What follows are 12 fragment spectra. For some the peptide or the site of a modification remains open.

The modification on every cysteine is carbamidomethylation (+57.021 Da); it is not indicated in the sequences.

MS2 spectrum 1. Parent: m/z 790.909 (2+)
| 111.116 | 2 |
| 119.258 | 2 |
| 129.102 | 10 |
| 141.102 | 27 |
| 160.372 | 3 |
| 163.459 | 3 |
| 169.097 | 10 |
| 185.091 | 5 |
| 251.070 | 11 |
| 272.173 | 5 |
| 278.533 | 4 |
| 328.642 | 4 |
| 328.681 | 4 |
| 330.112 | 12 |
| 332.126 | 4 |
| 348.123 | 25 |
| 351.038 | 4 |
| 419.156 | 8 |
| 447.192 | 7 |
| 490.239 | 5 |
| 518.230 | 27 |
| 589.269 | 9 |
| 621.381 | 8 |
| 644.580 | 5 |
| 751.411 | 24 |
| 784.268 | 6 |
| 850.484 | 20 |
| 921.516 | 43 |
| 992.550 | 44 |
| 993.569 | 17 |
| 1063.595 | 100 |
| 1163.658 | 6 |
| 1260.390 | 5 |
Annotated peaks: y(2) 272.173, y(6) 751.411, y(7) 850.484, y(8) 921.516, y(9) 992.550, y(10) 1063.595, b(2) 169.097, b(4) 419.156, b(5) 518.230, b(6) 589.269, a(2) 141.102, internal PS 185.091, internal SM[Dioxidation] 251.070, internal PSM[Dioxidation]-H2O 330.112, internal PSM[Dioxidation] 348.123, internal PSM[Dioxidation]V 447.192
Best hit: APSM[Dioxidation]VAAAVTYSKPR
Confidence: 0.90

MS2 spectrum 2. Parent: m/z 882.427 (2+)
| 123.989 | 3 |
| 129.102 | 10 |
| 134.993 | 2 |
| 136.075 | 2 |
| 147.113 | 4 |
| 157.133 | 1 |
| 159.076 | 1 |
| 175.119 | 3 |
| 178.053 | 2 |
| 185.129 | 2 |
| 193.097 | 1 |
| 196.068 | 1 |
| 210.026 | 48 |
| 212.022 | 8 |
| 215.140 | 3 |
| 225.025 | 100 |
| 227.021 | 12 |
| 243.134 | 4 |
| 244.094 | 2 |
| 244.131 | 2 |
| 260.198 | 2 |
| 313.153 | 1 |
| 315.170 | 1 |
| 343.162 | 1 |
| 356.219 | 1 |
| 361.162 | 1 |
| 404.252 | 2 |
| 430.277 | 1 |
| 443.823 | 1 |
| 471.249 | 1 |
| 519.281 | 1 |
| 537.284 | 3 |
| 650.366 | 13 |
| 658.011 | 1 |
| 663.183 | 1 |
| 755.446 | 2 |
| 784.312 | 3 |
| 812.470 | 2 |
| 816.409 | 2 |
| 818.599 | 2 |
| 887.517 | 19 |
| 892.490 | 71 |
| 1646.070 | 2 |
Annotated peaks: y(1) 147.113, y(2) 260.198, b(2) 244.131, b(4) 471.249, y(1)-H2O 129.102
Best hit: KDNISDENM[Oxidation]VVNELK
Confidence: 0.60

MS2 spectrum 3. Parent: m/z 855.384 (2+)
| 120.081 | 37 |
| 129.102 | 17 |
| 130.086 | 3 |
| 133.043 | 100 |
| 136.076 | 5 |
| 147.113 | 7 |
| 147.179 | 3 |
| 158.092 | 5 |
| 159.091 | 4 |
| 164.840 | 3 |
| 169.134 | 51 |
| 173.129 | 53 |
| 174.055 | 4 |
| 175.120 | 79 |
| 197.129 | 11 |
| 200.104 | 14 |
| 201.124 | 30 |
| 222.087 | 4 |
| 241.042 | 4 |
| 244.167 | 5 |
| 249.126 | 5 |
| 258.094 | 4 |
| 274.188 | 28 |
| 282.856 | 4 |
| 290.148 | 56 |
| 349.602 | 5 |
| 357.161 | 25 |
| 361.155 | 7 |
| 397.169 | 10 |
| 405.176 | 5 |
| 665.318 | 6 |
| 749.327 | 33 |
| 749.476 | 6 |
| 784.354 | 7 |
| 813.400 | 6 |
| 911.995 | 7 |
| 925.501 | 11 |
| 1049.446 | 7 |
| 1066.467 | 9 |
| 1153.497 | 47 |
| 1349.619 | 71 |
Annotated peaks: y(1) 175.120, y(2) 290.148, y(3) 405.176, y(6) 749.327, y(8) 1066.467, y(9) 1153.497, y(11) 1349.619, b(2) 201.124, b(3) 361.155, y(1)-NH3 158.092, y(8)-NH3 1049.446, a(2) 173.129, internal PV-CO 169.134, internal PV 197.129, internal CP 258.094, internal CPV 357.161, C(cam) immonium 133.043, W immonium 159.091
Best hit: SLCPVSW[Dioxidation]VSAWDDR
Confidence: 0.85

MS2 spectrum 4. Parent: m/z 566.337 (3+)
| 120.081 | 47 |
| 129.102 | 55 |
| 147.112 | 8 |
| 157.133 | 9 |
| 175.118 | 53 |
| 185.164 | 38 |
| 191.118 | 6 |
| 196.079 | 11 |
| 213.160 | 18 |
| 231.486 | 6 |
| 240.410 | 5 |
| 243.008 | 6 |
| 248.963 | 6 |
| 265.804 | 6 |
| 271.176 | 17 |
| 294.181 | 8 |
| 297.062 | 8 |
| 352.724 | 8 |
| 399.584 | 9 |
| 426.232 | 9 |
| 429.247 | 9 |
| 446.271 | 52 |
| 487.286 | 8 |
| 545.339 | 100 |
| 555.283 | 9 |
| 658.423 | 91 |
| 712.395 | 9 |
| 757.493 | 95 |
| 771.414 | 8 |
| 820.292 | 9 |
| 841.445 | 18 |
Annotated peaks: y(1) 175.118, y(4) 446.271, y(5) 545.339, y(6) 658.423, y(7) 757.493, b(7) 712.395, b(8) 841.445, y(2)-NH3 271.176, y(4)-NH3 429.247, internal VI-CO 185.164, internal VI 213.160, internal PTLN 426.232
Best hit: ASKPTLNEVVIVSAIR
Confidence: 0.90

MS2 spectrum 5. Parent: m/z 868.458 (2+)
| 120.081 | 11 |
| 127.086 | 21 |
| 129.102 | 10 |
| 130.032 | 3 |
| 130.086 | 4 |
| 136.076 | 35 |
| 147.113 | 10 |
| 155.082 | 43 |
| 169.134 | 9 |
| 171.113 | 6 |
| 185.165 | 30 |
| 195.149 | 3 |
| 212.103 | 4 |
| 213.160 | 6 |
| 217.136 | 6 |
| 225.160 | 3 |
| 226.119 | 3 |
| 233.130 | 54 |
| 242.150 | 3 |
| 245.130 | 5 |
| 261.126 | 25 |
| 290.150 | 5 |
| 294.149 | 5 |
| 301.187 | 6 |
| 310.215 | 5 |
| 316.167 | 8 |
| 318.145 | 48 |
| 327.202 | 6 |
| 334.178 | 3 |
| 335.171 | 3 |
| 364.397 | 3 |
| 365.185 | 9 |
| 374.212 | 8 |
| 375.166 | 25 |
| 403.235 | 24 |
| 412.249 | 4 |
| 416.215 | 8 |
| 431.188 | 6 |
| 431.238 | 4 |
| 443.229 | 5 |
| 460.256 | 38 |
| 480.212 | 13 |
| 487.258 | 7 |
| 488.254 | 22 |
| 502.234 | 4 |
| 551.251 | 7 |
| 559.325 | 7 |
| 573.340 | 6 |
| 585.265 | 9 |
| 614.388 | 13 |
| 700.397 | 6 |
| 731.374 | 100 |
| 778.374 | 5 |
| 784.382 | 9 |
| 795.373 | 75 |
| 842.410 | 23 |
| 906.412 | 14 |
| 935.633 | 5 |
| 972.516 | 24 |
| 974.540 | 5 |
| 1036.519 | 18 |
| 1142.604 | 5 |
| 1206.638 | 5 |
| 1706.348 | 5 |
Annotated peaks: y(1) 147.113, y(2) 294.149, y(3) 365.185, y(4) 480.212, y(5) 551.251, y(7) 795.373, y(9) 1036.519, y(11) 1206.638, b(2) 213.160, b(7) 700.397, y(1)-H2O 129.102, y(1)-NH3 130.086, y(3)-CH4SO 301.187, y(4)-CH4SO 416.215, y(7)-CH4SO 731.374, y(8)-NH3 906.412, y(9)-CH4SO 972.516, b(2)-H2O 195.149, a(2) 185.165, internal PFA 316.167, internal GPY 318.145, internal YGI 334.178, internal GPYG 375.166, internal PFADA 502.234, F immonium 120.081, Y immonium 136.076
Best hit: IVGPYGILQPFADAM[Oxidation]K
Confidence: 0.99

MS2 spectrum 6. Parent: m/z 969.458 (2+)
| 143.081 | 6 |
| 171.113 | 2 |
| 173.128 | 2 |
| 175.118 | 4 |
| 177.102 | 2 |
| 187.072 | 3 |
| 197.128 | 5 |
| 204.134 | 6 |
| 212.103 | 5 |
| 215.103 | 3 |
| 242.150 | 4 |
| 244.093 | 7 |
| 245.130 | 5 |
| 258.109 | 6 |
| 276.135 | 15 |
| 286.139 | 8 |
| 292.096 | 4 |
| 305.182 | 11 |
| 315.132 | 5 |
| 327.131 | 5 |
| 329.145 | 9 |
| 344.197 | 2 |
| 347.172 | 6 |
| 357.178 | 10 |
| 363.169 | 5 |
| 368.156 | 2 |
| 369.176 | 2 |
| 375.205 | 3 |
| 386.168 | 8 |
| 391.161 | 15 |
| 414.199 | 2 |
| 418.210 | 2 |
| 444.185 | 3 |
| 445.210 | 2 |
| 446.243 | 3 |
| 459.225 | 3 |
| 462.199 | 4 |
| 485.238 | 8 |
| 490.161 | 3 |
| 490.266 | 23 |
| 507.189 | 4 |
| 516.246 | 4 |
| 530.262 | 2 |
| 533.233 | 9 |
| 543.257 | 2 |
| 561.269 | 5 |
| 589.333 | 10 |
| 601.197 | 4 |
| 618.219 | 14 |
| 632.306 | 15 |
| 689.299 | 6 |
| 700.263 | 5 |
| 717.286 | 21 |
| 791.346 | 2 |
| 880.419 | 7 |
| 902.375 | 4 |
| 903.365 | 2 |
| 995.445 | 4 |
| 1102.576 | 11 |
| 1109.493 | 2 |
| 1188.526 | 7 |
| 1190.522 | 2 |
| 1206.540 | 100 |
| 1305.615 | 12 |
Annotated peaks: nothing assigned
Best hit: unknown

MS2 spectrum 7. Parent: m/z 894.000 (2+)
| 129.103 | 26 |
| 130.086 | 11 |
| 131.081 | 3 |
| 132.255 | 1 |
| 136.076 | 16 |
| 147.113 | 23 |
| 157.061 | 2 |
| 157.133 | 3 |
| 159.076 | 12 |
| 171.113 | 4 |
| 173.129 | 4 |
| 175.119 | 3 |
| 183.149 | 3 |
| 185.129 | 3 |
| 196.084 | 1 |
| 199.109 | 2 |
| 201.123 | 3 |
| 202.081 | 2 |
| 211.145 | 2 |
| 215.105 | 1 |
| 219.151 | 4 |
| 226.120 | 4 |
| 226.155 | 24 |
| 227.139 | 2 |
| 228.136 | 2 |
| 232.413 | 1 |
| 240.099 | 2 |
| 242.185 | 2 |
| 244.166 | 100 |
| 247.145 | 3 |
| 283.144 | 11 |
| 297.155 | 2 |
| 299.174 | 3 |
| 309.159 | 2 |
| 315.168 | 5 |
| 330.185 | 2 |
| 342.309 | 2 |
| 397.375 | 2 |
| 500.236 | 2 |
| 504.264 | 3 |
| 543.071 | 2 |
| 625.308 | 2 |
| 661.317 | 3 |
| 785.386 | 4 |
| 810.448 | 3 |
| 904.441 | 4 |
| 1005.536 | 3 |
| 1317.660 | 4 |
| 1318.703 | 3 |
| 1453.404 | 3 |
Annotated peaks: y(1) 147.113, y(2) 244.166, b(2) 159.076, b(7) 661.317, b(9) 904.441, b(13) 1317.660, y(1)-H2O 129.103, y(1)-NH3 130.086, y(2)-H2O 226.155, y(2)-NH3 227.139, a(2) 131.081, internal LS-CO 173.129, internal IP-CO 183.149, internal LS 201.123, internal SN 202.081, internal IP 211.145, internal DV 215.105, internal NL 228.136, internal LK 242.185, internal LSN-H2O 297.155, internal LSN 315.168
Best hit: SASSTNLKDVLSNLIPK
Confidence: 0.85

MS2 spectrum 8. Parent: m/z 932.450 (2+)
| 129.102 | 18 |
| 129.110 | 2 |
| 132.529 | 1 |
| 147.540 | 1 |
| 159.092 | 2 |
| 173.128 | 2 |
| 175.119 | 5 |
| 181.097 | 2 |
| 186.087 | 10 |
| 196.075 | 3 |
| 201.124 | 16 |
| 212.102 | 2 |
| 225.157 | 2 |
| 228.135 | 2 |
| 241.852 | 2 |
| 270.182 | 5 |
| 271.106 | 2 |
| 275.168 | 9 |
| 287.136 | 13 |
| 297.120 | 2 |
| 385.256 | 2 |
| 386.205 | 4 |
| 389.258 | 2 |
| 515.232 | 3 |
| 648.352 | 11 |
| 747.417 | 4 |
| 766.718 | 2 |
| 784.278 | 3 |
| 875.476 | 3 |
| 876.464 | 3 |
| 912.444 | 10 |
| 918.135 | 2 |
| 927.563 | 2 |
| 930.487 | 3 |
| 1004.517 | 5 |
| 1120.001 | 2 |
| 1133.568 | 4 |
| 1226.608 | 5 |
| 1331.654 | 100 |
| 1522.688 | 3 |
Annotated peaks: y(1) 175.119, y(5) 648.352, y(6) 747.417, y(7) 875.476, y(8) 1004.517, y(9) 1133.568, y(11) 1331.654, b(2) 201.124, b(4) 386.205, b(5)-H2O 515.232, a(2) 173.128, internal GQ 186.087, internal QV 228.135, internal TGQ 287.136, W immonium 159.092
Best hit: VTGQM[Oxidation]PTEEQVSWLSR
Confidence: 0.99

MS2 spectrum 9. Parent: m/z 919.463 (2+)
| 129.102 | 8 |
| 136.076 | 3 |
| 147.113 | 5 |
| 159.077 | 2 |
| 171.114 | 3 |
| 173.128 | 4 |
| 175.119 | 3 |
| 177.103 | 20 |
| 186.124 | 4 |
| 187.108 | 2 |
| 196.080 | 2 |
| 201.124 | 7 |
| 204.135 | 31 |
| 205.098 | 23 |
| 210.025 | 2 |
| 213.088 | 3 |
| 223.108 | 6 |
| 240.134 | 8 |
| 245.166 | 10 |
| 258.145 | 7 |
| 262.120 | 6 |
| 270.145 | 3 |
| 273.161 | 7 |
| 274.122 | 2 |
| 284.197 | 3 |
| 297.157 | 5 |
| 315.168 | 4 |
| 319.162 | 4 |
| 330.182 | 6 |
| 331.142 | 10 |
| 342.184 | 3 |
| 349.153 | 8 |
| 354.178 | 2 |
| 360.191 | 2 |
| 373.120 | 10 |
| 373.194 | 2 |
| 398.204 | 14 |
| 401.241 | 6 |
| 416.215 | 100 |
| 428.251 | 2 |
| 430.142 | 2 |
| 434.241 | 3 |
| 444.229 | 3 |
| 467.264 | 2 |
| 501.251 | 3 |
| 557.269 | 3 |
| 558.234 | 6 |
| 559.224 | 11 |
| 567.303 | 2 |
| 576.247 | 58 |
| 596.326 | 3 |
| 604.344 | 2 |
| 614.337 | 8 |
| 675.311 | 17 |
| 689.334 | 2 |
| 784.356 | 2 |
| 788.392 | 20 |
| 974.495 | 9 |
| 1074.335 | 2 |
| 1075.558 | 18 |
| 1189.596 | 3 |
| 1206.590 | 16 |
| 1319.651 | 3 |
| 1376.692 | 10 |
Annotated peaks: y(1) 147.113, y(2) 204.135, y(3) 319.162, y(4) 416.215, y(5) 576.247, y(6) 675.311, y(7) 788.392, y(9) 974.495, y(10) 1075.558, y(11) 1206.590, y(13) 1376.692, b(2) 205.098, b(3) 262.120, b(4) 349.153, y(1)-H2O 129.102, y(2)-H2O 186.124, y(2)-NH3 187.108, y(4)-H2O 398.204, y(5)-H2O 558.234, y(5)-NH3 559.224, b(4)-H2O 331.142, b(5)-H2O 444.229, b(6)-H2O 501.251, b(7)-H2O 614.337, a(2) 177.103, internal LG 171.114, internal SL-CO 173.128, internal SL 201.124, internal PD 213.088, internal GSL-H2O 240.134, internal GSL 258.145, internal LGL 284.197, internal GSLG 315.168, internal CPD 373.120, internal LVC 373.194, internal TSVL 401.241, internal CPDG 430.142
Best hit: GFGSLGLMTSVLVCPDGK
Confidence: 0.99

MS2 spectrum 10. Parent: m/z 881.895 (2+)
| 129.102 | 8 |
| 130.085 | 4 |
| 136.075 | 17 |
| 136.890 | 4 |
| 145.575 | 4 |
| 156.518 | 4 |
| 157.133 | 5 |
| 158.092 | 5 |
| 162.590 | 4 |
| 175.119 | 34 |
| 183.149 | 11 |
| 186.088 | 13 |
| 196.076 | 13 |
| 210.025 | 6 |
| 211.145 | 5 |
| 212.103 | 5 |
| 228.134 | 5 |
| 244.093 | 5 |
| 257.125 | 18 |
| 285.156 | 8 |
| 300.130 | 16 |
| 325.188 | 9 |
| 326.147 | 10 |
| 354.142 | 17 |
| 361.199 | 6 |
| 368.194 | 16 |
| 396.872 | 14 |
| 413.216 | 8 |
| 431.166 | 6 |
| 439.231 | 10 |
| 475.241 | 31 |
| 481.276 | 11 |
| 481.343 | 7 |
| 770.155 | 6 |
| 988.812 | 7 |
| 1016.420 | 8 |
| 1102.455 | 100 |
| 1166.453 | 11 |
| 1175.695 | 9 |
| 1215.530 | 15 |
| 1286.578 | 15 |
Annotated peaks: y(1) 175.119, y(2) 361.199, y(3) 475.241, y(9) 1166.453, b(3) 228.134, b(5) 413.216, y(1)-NH3 158.092, y(9)-CH4SO 1102.455, y(11)-CH4SO 1286.578
Best hit: GGINAALGNM[Oxidation]EEDNWR
Confidence: 0.85

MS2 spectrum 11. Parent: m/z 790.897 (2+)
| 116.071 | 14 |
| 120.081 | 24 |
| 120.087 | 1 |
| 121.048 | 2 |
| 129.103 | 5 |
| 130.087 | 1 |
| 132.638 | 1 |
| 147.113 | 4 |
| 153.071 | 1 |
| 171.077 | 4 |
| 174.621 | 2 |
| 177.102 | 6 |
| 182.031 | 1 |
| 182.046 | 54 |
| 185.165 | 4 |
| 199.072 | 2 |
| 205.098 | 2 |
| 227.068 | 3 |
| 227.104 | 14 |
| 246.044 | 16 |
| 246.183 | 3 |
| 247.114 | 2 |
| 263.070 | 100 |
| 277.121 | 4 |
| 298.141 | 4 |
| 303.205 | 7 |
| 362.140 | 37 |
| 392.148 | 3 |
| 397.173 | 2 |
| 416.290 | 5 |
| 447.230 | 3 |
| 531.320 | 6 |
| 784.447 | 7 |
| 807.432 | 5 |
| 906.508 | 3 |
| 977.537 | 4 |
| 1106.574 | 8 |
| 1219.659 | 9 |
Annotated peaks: y(1) 147.113, y(2) 246.183, y(3) 303.205, y(4) 416.290, y(5) 531.320, y(7) 807.432, y(8) 906.508, y(9) 977.537, y(10) 1106.574, y(11) 1219.659, b(2) 263.070, b(3) 362.140, y(1)-H2O 129.103, y(1)-NH3 130.087, b(2)-CH4SO 199.072, b(3)-CH4SO 298.141, internal M[Oxidation]V 247.114, internal FE 277.121, internal FED 392.148, internal EAVF 447.230, F immonium 120.081
Best hit: DM[Oxidation]VIEAVFEDLGVK
Confidence: 0.99

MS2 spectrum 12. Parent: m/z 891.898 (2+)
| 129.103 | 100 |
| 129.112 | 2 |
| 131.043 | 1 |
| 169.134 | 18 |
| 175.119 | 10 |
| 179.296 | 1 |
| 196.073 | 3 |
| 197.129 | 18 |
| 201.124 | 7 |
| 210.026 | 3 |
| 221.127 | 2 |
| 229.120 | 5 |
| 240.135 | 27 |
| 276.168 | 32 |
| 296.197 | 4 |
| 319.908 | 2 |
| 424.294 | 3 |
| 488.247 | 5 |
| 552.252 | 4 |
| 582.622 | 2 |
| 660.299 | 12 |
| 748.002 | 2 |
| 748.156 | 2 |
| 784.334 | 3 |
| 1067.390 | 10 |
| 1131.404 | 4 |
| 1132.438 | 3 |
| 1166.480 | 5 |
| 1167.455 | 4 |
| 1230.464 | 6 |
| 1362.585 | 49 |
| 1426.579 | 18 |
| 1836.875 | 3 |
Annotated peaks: y(1) 175.119, y(2) 276.168, y(4) 552.252, y(9) 1131.404, y(10) 1230.464, y(12) 1426.579, b(2) 229.120, y(4)-CH4SO 488.247, y(6)-CH4SO 660.299, y(12)-CH4SO 1362.585, a(2) 201.124, internal PVV 296.197, internal KPVV 424.294, R immonium 129.112
Best hit: VEKPVVEM[Dioxidation]DGDEM[Oxidation]TR
Confidence: 0.90

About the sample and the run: The biological material was derived from Mus musculus. Protein cleavage by trypsin. Run on Q Exactive. The software merged each recognised isotope cluster into one peak at charge 1.